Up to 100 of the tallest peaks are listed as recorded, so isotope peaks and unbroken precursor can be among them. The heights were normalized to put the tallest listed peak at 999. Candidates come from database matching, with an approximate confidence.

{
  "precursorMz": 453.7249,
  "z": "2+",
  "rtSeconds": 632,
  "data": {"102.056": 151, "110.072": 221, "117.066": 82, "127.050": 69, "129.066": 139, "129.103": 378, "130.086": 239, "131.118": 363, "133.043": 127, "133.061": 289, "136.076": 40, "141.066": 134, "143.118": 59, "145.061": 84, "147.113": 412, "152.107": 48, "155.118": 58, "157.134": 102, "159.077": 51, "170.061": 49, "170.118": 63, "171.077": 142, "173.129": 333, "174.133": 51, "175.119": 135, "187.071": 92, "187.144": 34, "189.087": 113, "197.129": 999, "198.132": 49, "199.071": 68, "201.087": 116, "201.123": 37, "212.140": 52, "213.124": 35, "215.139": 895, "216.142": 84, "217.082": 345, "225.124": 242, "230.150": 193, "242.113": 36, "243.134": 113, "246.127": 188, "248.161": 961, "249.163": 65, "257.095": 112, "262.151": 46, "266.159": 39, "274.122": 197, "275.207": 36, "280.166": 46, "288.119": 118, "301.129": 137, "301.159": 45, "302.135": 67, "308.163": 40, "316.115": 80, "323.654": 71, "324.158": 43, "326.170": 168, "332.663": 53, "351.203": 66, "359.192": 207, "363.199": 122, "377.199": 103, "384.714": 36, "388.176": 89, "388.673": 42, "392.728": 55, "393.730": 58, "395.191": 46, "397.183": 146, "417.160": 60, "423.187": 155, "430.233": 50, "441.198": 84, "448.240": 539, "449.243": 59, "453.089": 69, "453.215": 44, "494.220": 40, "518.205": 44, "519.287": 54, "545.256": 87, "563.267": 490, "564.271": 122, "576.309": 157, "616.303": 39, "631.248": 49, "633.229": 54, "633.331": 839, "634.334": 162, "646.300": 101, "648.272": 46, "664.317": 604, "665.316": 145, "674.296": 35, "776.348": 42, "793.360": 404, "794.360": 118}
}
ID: IC[Carbamidomethyl]GGGVTSR, very high, 98%
Modified residues: carbamidomethylation on C2 | Chemical formula: C35H63N13O13S | Calculated monoisotopic mass: 905.4389 Da | Precursor mass error: -4.0 ppm | Intensity explained: 19% | Bond coverage: 7 of 8 | Protein match: A disintegrin and metalloproteinase with thrombospondin motifs 13 (adamts13, A0A1S3NJZ7) | Protein positions: 526-534 | Order not fixed by the main ion series: G5-V6
Ion assignments: 133.043 = imm. C(cam); 175.119 = y(1)+; 246.127 = a(2)+; 262.151 = y(2)+; 274.122 = b(2)+; 308.163 = y(7)-H2O++; 363.199 = y(3)+; 388.176 = y(8)-H2O++; 388.673 = y(8)-NH3++; 397.183 = y(8)++; 519.287 = y(5)+; 576.309 = y(6)+; 616.303 = y(7)-NH3+; 633.331 = y(7)+; 634.334 = y(7)+ iso1; 793.360 = y(8)+; 794.360 = y(8)+ iso1

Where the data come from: Species: Salmo salar. Conditions of this sample: material: blood serum. Cleaved with trypsin. Mass spectrometer Q Exactive, fragmentation HCD.